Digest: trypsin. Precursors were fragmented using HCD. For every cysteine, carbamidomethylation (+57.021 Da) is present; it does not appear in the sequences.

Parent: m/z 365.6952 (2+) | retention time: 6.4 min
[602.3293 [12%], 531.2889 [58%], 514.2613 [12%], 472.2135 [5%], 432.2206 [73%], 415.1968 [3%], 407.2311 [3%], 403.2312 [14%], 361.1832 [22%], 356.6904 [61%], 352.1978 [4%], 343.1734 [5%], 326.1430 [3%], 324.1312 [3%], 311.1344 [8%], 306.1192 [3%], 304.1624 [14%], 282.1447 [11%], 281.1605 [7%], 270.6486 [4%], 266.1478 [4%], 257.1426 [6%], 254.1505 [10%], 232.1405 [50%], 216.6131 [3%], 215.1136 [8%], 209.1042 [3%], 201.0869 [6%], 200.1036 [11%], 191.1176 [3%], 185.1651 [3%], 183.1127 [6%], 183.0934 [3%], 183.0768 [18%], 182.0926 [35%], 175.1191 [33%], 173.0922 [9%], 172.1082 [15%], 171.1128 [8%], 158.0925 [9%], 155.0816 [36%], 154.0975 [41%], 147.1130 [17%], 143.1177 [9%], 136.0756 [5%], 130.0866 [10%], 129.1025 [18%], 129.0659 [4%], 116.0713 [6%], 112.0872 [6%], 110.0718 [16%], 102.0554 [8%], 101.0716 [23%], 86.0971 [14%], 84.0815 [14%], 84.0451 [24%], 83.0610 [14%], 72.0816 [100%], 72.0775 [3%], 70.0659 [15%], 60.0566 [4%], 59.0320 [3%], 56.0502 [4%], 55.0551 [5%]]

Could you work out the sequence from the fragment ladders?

The 2+ precursor at m/z 365.6952 corresponds to a neutral mass of 729.376 Da.

y series, C-terminal end first, starting from the mass of water plus a proton (19.018):
y1 175.1191: +156.1013 = R
y2 232.1405: +57.0214 = G
y3 361.1832: +129.0427 = E
y4 432.2206: +71.0374 = A
y5 531.2889: +99.0683 = V
y6 602.3293: +71.0404 = A
Last y ion to whole peptide (MH+): 128.05 = Q

Assigned peptide QAVAEGR, theoretical mass 729.377 Da.

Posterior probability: 99%
Assigned peaks: 175.1191 is y1; 232.1405 is y2; 361.1832 is y3; 432.2206 is y4; 216.6131 is y4²⁺; 531.2889 is y5; 266.1478 is y5²⁺; 602.3293 is y6; 200.1036 is b2; 158.0925 is y1-NH3; 215.1136 is y2-NH3; 343.1734 is y3-H2O; 415.1968 is y4-NH3; 514.2613 is y5-NH3; 257.1426 is y5-H2O²⁺; 182.0926 is b2-H2O; 183.0768 is b2-NH3; 281.1605 is b3-H2O; 282.1447 is b3-NH3; 352.1978 is b4-H2O; 101.0716 is a1; 172.1082 is a2; 356.6904 is p-H2O²⁺; 143.1177 is internal AV-CO; 171.1128 is internal AV; 173.0922 is internal AE-CO; 201.0869 is internal AE; 72.0816 is imm V; 84.0451 is imm E-H2O; 102.0554 is imm E; 112.0872 is imm R-NH3